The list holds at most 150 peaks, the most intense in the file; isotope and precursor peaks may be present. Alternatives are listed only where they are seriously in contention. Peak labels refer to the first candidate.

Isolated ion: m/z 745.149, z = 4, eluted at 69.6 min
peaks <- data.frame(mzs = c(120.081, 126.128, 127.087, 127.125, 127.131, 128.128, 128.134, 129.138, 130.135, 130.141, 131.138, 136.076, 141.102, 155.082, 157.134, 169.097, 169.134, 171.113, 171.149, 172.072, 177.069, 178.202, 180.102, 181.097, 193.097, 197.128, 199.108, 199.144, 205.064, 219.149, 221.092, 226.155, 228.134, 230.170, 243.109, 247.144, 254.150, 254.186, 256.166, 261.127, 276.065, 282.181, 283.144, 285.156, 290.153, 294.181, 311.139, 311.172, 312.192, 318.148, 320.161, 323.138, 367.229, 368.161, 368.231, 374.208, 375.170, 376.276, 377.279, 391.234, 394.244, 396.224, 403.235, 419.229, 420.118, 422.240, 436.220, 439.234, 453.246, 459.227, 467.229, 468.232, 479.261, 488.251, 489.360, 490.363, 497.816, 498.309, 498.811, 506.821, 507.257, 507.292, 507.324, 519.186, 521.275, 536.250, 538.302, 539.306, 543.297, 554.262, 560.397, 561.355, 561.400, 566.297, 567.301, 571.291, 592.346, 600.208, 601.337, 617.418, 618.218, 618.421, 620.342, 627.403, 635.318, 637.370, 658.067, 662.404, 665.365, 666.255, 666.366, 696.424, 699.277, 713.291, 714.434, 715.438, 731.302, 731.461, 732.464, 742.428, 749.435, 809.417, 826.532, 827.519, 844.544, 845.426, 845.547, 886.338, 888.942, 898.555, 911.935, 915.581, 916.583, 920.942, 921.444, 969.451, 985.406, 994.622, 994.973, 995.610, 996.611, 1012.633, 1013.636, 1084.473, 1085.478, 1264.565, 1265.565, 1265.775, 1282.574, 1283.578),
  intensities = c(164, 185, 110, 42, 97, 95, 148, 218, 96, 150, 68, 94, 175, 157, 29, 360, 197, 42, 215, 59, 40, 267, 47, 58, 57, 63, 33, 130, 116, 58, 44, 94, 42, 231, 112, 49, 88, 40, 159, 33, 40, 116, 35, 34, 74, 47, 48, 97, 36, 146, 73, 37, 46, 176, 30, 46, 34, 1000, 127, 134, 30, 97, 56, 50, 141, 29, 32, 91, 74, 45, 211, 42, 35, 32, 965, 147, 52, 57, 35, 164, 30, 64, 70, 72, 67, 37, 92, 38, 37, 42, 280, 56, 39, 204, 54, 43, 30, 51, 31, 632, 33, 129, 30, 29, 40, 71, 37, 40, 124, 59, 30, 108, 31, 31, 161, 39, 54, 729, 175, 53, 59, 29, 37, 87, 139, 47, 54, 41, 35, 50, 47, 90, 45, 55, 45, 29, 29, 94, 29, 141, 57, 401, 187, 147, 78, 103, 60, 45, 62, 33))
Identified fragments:
| m/z | ion |
|---|---|
| 376.28 | y1 +K(tmt) |
| 489.36 | y2 +L |
| 560.40 | y3 +A |
| 617.42 | y4 +G |
| 731.46 | y5 +N |
| 844.54 | y6 +I |
| 915.58 | y7 +A |
| 1012.63 | y8 +P |
| 506.82 | y8^2+ |
| 1265.78 | y11 +GPV |
| 199.14 | b2 +VV |
| 256.17 | b3 +G |
| 419.23 | b4 +Y |
| 566.30 | b5 +F |
| 665.37 | b6 +V |
| 809.42 | b8 +SG |
| 969.45 | b9 +C(cam) |
| 1084.47 | b10 +D |
| 1282.57 | b12 +PT |
| 714.43 | y5-NH3 |
| 827.52 | y6-NH3 |
| 898.56 | y7-NH3 |
| 995.61 | y8-NH3 |
| 498.31 | y8-NH3^2+ |
| 1264.57 | b12-H2O |
| 171.15 | a2 |
| 391.23 | a4 |
| 538.30 | a5 |
| 637.37 | a6 |
| 127.09 | int GP-CO |
| 141.10 | int PA-CO |
| 155.08 | int GP |
| 169.10 | int PA |
| 169.13 | int PV-CO |
| 171.11 | int GI |
| 172.07 | int NG |
| 177.07 | int M(ox)G-CO |
| 181.10 | int PT-H2O |
| 193.10 | int GY-CO |
| 197.13 | int PV |
| 199.11 | int PT |
| 205.06 | int M(ox)G |
| 219.15 | int FV-CO |
| 221.09 | int GY |
| 228.13 | int IN |
| 243.11 | int NGA |
| 247.14 | int FV |
| 254.15 | int GPV |
| 261.13 | int IM(ox) |
| 276.07 | int C(cam)D |
| 282.18 | int PAI |
| 283.14 | int YF-CO |
| 285.16 | int ING |
| 294.18 | int PVP |
| 311.14 | int YF |
| 312.19 | int PTI |
| 318.15 | int IM(ox)G |
| 320.16 | int VGY |
| 368.16 | int GYF |
| 375.17 | int M(ox)GIG |
| 396.22 | int PAIN |
| 420.12 | int SGC(cam)D |
| 453.25 | int PAING |
| 459.23 | int PTIM(ox) |
| 467.23 | int VGYF |
| 592.35 | int PVPAIN |
| 120.08 | imm(F) |
| 136.08 | imm(Y) |
| 230.17 | intact tag |
| 126.13 | reporter ion |
| 127.13 | reporter ion |
| 127.13 | reporter ion |
| 128.13 | reporter ion |
| 128.13 | reporter ion |
| 129.14 | reporter ion |
| 130.14 | reporter ion |
| 130.14 | reporter ion |
| 131.14 | reporter ion |
| 377.28 | y1 iso1 |
| 468.23 | int VGYF iso1 |
| 490.36 | y2 iso1 |
| 498.81 | y8-NH3^2+ iso1 |
| 507.32 | y8^2+ iso1 |
| 539.31 | a5 iso1 |
| 561.40 | y3 iso1 |
| 567.30 | b5 iso1 |
| 618.42 | y4 iso1 |
| 666.37 | b6 iso1 |
| 715.44 | y5-NH3 iso1 |
| 732.46 | y5 iso1 |
| 845.55 | y6 iso1 |
| 916.58 | y7 iso1 |
| 996.61 | y8-NH3 iso1 |
| 1013.64 | y8 iso1 |
| 1085.48 | b10 iso1 |
| 1265.57 | b12-H2O iso1 |
| 1283.58 | b12 iso1 |
Proposed peptide: VVGYFVSGC(cam)DPTIM(ox)GIGPVPAINGALK(tmt) (firm, 98%)
Formula: C132[13C]4H218N31[15N]O38S2
Cleavages seen: 18 of 26
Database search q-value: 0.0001
Neutral mass: 2976.567 Da

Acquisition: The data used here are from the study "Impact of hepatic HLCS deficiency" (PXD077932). The sample originates from Mus musculus. Experimental condition: run type: fraction series; material: liver; genotype: Hlcs floxed; time: 24 h fasted; tmt mix: eGFP-injected control and iCre-injected Hlcs liver knockout; fraction: 10. Enzyme: trypsin. Instrument used: Orbitrap Fusion Lumos. Fragmentation used: HCD.